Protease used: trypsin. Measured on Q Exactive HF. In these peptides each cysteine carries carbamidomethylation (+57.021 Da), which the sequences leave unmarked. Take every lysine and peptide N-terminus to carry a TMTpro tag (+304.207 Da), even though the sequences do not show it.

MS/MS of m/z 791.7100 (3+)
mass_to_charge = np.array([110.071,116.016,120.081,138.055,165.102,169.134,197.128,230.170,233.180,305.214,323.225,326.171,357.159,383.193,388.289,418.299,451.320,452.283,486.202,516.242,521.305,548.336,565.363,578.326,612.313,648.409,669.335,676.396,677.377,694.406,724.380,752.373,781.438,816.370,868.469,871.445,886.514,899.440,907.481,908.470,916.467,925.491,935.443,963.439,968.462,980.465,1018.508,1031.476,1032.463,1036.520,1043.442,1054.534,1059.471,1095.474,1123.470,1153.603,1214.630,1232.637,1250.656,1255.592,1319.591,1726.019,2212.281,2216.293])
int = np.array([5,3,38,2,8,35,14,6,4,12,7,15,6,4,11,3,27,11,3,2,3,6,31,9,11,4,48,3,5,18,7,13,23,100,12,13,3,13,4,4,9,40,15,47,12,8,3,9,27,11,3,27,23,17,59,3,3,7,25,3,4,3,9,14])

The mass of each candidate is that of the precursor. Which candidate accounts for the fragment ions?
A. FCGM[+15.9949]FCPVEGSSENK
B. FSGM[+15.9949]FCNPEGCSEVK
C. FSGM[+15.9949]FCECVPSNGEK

It is A, FCGM[+15.9949]FCPVEGSSENK. Totals of matched b and y ions: 16 for A, 2 for B and 2 for C.

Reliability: 99%
Matched peaks: imm F (120.081) | internal-PV-CO (169.134) | internal-PV (197.128) | tag ion (305.214) | internal-PVE (326.171) | internal-CPV (357.159) | internal-PVEG (383.193) | y1 (451.320) | b1 (452.283) | internal-CPVE (486.202) | y2-NH3 (548.336) | y2 (565.363) | b2 (612.313) | b3 (669.335) | y3-H2O (676.396) | y3-NH3 (677.377) | y3 (694.406) | b4-CH4SO (752.373) | y4 (781.438) | b4 (816.370) | y5 (868.469) | b5-CH4SO (899.440) | y6-H2O (907.481) | y6-NH3 (908.470) | y6 (925.491) | a5 (935.443) | b5 (963.439) | y7-H2O (1036.520) | y7 (1054.534) | b6-CH4SO (1059.471) | a6 (1095.474) | b6 (1123.470) | y8 (1153.603) | y9-H2O (1232.637) | y9 (1250.656) | b8-CH4SO (1255.592) | b8 (1319.591)